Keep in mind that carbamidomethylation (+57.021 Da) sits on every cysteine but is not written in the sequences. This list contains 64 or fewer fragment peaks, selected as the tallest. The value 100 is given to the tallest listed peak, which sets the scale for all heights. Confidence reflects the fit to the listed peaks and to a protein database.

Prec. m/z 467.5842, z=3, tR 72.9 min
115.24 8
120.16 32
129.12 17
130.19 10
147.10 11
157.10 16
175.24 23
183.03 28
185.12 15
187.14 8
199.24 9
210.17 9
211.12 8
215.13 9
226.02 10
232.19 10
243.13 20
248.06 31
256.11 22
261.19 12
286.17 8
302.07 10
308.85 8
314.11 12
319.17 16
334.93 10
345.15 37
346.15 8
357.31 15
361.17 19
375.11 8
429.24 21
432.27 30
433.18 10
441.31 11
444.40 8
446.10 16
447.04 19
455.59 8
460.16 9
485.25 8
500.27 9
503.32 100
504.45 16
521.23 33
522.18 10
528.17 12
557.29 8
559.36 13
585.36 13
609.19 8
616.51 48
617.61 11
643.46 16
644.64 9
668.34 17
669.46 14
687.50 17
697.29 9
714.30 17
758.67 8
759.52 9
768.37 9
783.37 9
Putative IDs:
#1 NQADVDAALAALTK (99%)
Mods: none
Formula: C59H101N17O22
Share of listed intensity explained: 44%
Bonds covered: 11 of 13
Neutral mass: 1399.731 Da
Annotation: 129.12 is y1-H2O, 147.10 is y1, 215.13 is a2 or b4++, 243.13 is b2, 248.06 is y2, 286.17 is a3, 314.11 is b3, 361.17 is y3, 429.24 is b4, 432.27 is y4, 433.18 is y4 M+1, 485.25 is b10++ or y5-H2O, 503.32 is y5, 504.45 is y5 M+1, 521.23 is b11++, 528.17 is b5, 616.51 is y6, 617.61 is y6 M+1, 687.50 is y7, 714.30 is b7

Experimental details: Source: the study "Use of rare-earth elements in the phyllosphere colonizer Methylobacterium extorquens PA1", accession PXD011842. The origin of the sample is Methylorubrum extorquens PA1. The sample: strain: PA1; material: bacterial cells. Cleavage enzyme: trypsin. Measured on Orbitrap Fusion (HCD). MS2 resolution: low (0.5 m/z tolerance).